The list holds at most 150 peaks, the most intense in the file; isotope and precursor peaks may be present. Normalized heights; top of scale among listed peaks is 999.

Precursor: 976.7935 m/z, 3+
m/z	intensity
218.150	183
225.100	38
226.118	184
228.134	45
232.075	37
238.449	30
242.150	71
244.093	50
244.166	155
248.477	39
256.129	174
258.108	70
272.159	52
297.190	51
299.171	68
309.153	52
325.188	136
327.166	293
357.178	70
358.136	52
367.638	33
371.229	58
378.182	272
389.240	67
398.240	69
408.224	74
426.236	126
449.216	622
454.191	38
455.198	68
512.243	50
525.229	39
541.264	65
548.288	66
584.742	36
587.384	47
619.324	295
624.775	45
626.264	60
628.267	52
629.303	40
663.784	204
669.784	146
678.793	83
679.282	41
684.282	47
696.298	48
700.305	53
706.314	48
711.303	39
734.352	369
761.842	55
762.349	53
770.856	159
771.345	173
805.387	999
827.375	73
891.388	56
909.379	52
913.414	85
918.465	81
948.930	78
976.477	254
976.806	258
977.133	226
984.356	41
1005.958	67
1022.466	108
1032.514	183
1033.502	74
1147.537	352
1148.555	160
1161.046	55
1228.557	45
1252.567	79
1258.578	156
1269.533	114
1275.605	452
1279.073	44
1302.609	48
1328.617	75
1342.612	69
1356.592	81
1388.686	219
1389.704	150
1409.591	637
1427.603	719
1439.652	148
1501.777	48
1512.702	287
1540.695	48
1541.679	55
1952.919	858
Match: TPGAVN(deam)AC(cam)HLSC(cam)SALLQDNIADAVAC(cam)AK 98%
Mods: deamidation on N6, carbamidomethylation on C8, carbamidomethylation on C12 and carbamidomethylation on C26; Calculated mass: 2927.3576 Da; Share of listed intensity explained: 69%; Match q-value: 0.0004; From protein: Lysozyme C (LYZ, P61626)
Identified fragments: y_2 = 218.150 | internal-PGA = 226.118 | a_3 = 228.134 | internal-AC(cam) = 232.075 | internal-LQ = 242.150 | internal-QD = 244.093 | b_3 = 256.129 | internal-ADA = 258.108 | internal-SAL = 272.159 | a_4 = 299.171 | b_4-H2O = 309.153 | internal-PGAV = 325.188 | b_4 = 327.166 | internal-LQD = 357.178 | internal-QDN = 358.136 | y_3 = 378.182 | a_5 = 398.240 | b_5-H2O = 408.224 | b_5 = 426.236 | y_4 = 449.216 | b_9²⁺ = 455.198 | b_6 = 541.264 | y_5 = 548.288 | y_6 = 619.324 | b_12-H2O²⁺ = 626.264 | y_12-H2O²⁺ = 629.303 | b_13-H2O²⁺ = 669.784 | b_13²⁺ = 678.793 | y_7 = 734.352 | b_15-H2O²⁺ = 761.842 | b_15-H2O²⁺ iso1 = 762.349 | b_15²⁺ = 770.856 | y_8 = 805.387 | b_16²⁺ = 827.375 | b_9-H2O = 891.388 | b_9 = 909.379 | y_9 = 918.465 | b_18²⁺ = 948.930 | b_19²⁺ = 1005.958 | b_10 = 1022.466 | y_10 = 1032.514 | y_11 = 1147.537 | y_12-NH3 = 1258.578 | b_12 = 1269.533 | y_12 = 1275.605 | y_25-NH3²⁺ = 1328.617 | b_13 = 1356.592 | y_13 = 1388.686 | b_14-H2O = 1409.591 | b_14 = 1427.603 | y_14 = 1501.777 | a_15 = 1512.702 | b_15 = 1540.695

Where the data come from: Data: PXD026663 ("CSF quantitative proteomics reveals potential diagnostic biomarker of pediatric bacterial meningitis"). Source species: Homo sapiens. Sample conditions: material: cerebrospinal fluid. Proteins were subjected to digestion with trypsin. The instrument used was Q Exactive. Processing: isotope clusters collapsed and converted to charge 1; other peaks left as measured.